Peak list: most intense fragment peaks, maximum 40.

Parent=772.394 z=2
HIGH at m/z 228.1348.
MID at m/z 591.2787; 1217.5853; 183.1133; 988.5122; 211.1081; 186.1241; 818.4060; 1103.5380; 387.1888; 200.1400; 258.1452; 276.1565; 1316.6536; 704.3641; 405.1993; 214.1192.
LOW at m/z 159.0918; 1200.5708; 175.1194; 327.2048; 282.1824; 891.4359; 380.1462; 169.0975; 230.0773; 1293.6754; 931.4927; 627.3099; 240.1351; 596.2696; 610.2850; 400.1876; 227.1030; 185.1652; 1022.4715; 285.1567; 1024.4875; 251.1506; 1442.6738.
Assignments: 159.09: imm W, 186.12: int(NV-CO), 200.14: a2, 211.11: b2-NH3, 214.12: int(NV), 228.13: b2, 230.08: int(ND), 258.15: y2-H2O, 276.16: y2, 285.16: int(GLN), 327.20: b3, 387.19: y3-H2O, 405.20: y3, 591.28: y4, 596.27: b6-NH3, 704.36: y5, 818.41: y6, 931.49: y7, 988.51: y8, 1103.54: y9, 1217.59: y10, 1316.65: y11
Leading candidate: LNVNDGLNLWEEK (firm, 99%)
Modified residues: none
Formula: C68H106N18O23
Calculated monoisotopic mass: 1542.7678 Da
Bonds covered: 10 of 12
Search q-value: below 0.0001
Observed mass: 1542.773 Da
Order not shown by the fragments: L1-N2, E12-K13

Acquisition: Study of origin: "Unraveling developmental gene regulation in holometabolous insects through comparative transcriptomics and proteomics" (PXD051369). Sample source (organism): Bombyx mori. Conditions of this sample: material: whole animal; time: pupa, day 3 post-pupation; stage: pupa. The enzyme used for digestion was trypsin. The spectra come from Orbitrap Exploris 480, and fragmentation was by HCD.